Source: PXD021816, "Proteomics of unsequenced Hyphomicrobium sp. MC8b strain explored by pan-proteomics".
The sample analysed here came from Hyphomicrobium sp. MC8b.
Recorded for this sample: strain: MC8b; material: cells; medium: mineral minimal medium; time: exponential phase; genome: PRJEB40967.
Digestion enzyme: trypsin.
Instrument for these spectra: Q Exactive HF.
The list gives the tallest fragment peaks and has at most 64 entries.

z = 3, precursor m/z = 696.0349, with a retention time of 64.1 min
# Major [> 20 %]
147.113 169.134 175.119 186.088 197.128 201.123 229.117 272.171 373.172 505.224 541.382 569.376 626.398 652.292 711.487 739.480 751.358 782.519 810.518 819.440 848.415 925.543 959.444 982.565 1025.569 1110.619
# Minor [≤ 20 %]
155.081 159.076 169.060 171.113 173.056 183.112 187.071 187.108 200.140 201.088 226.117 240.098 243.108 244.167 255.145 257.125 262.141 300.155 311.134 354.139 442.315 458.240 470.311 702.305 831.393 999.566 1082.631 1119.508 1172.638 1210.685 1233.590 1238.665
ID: RLSIVGLADGQQPVFNEDK, 0.99
Molecular formula: C91H148N26O30
Explained intensity: 76%
Cleavages seen: 14 of 18
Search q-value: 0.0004
From protein: asparagine synthase (glutamine-hydrolyzing) (SAMN04488557_1160, A0A1I7N325)
Residues: 50-68
Precursor neutral mass: 2085.083 Da
Order not shown by the fragments: R1-I4, N16-E17
Ions assigned:
* 147.11 = y1
* 159.08 = int. AD-CO
* 169.13 = int. PV-CO
* 171.11 = int. GL
* 173.06 = int. DG
* 183.11 = int. LS-H2O
* 186.09 = int. GQ
* 187.07 = int. AD
* 197.13 = int. PV
* 201.12 = int. LS
* 226.12 = int. QP
* 257.13 = int. QQ
* 262.14 = y2
* 300.16 = int. LAD
* 373.17 = y3-H2O
* 442.32 = a4
* 458.24 = int. PVFN
* 470.31 = b4
* 505.22 = y4
* 541.38 = a5
* 569.38 = b5
* 626.40 = b6
* 652.29 = y5
* 702.31 = int. PVFNED
* 711.49 = a7
* 739.48 = b7
* 751.36 = y6
* 782.52 = a8
* 810.52 = b8
* 831.39 = y7-NH3
* 848.42 = y7
* 925.54 = b9
* 959.44 = y8-NH3
* 982.57 = b10
* 1082.63 = a11
* 1110.62 = b11